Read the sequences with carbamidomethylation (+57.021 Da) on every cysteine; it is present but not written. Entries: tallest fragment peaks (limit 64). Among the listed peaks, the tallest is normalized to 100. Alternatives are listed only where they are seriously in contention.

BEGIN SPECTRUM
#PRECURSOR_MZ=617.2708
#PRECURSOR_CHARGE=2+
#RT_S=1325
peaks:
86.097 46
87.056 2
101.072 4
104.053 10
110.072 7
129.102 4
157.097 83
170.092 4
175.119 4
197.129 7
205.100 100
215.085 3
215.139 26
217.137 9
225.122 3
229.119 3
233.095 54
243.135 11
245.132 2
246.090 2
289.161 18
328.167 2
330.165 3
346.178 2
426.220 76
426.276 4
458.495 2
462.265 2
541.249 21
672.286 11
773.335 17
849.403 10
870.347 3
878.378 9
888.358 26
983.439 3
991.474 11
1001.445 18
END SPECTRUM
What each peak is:
m/z 86.097: L/I immonium
m/z 104.053: M immonium
m/z 110.072: H immonium
m/z 175.119: y1
m/z 205.100: a2
m/z 215.085: b2-H2O
m/z 217.137: int. ML-CO
m/z 229.119: int. LD
m/z 233.095: b2
m/z 245.132: int. ML
m/z 289.161: y3
m/z 328.167: b3-H2O
m/z 330.165: int. LDT
m/z 346.178: b3
m/z 426.220: y4
m/z 541.249: y5
m/z 672.286: y6
m/z 773.335: y7
m/z 870.347: y8-H2O
m/z 888.358: y8
m/z 983.439: y9-H2O
m/z 1001.445: y9
First choice: TMLDTMN(+0.98)HGGR (confident, 99%)
Modifications: deamidation on N7
Formula: C48H80N16O18S2
Calculated monoisotopic mass: 1232.5278 Da
Precursor error: -0.6 ppm
Matched intensity: 70%
Bonds covered: 8 of 10
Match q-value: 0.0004
Protein's organism: Escherichia coli
Stretches of unproven order: T1-M2

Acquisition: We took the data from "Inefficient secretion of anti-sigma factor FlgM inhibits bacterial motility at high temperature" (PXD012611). Sample: Escherichia coli. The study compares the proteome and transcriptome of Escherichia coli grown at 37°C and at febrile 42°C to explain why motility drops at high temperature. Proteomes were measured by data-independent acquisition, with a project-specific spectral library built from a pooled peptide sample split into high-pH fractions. Sample details: run type: fraction series; material: cells; pool: peptides of all growth temperatures (37°C and 42°C); extract: high pH reversed-phase peptide fraction. The digesting enzyme was trypsin. The mass spectrometer used for acquisition was Q Exactive.